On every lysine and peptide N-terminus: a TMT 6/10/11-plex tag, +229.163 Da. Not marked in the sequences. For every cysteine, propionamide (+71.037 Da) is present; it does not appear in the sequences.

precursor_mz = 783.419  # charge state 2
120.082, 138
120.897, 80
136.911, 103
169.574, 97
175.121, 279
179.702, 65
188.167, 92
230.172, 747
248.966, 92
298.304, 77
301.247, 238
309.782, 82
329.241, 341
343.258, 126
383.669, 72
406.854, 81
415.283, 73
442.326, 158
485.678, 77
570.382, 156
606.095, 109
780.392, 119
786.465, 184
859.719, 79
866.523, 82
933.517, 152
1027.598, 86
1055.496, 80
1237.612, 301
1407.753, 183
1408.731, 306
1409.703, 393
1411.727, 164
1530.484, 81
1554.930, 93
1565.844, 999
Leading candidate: VLQSEFCNAVR, 99%
Mods: only the fixed ones | Backbone bonds with an ion: 6 of 10 | From protein: Protein lin-7 homolog C (Lin7c, O88952) | Residues: 41-51 | Protein's organism: Mus musculus | Neutral mass: 1564.823 Da | Residues the ladder does not order: S4-E5, C7-V10
Peak annotations: 175.121 [y1], 780.392 [y6], 1237.612 [y10], 329.241 [b1], 442.326 [b2], 570.382 [b3], 786.465 [b5], 933.517 [b6], 301.247 [a1], 1565.844 [parent], 120.082 [immonium F], 230.172 [whole tag]

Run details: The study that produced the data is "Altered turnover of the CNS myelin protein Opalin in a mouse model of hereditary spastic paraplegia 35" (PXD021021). The specimen is from Mus musculus. Myelin purified from brain by sucrose gradient; acetone precipitation, DTT reduction, acrylamide alkylation, trypsin digestion, TMTsixplex labelling, OFFGEL fractionation (12 fractions), StageTip desalting; Easy-nLC C18 60 min gradient, Orbitrap Velos HCD top10. The sample: material: brain myelin; mixed conditions: wild type and FA2H knockout at 6, 13 and 17 months. enzyme=trypsin. The spectra were recorded on LTQ Orbitrap Velos. Note that fragments of known charge are reported as if singly charged.